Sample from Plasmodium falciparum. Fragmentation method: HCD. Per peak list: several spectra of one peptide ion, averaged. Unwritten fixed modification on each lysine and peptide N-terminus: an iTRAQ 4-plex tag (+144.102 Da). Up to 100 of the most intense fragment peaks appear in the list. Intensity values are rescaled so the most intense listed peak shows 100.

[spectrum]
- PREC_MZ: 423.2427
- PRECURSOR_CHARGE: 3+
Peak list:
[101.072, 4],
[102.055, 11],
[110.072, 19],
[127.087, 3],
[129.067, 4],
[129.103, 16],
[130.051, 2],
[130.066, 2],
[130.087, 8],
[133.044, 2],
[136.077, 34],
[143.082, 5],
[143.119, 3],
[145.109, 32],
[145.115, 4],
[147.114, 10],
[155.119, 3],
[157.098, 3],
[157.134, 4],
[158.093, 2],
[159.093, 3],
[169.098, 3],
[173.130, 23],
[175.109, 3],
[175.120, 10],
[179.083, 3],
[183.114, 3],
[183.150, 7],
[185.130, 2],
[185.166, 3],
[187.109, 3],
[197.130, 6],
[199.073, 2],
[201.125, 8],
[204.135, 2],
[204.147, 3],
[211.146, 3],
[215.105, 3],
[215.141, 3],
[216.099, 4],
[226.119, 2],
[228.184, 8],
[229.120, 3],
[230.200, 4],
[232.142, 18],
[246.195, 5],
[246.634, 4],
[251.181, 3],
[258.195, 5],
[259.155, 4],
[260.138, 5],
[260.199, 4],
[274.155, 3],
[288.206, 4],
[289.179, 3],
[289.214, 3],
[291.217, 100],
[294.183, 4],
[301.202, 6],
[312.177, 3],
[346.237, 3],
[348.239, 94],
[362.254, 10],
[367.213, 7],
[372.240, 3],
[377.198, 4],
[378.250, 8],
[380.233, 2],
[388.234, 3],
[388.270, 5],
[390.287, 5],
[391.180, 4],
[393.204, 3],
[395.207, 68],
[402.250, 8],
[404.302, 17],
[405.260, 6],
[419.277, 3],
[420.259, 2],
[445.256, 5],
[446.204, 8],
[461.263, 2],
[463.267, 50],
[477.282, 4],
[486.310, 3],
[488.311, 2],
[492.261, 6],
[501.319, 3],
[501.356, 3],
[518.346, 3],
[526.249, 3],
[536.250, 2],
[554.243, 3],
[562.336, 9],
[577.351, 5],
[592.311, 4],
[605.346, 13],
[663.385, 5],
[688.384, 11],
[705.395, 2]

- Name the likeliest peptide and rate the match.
  SYPITVDGK
P(correct): 99%

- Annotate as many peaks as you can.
  immonium Y	136.077
whole tag	145.109
int(TV-28)	173.130
int(TV-18)	183.114
int(PI-28)	183.150
int(VD-28)	187.109
int(IT-18)	197.130
int(TV)	201.125
a1	204.147
int(PI)	211.146
int(VD)	215.105
int(IT)	215.141
b1	232.142
y1	291.217
y2	348.239
a2	367.213
b2-18	377.198
b2	395.207
y3-18	445.256
y3	463.267
b3	492.261
y4	562.336
a4	577.351
b4	605.346
y5	663.385
b5-18	688.384

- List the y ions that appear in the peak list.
  y1, y2, y3, y4 and y5.

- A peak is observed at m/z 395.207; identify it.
  The ion observed at m/z 395.207 is b2. It represents the first 2 residues (SY), charge 1+.

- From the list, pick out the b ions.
  b1, b2, b3 and b4.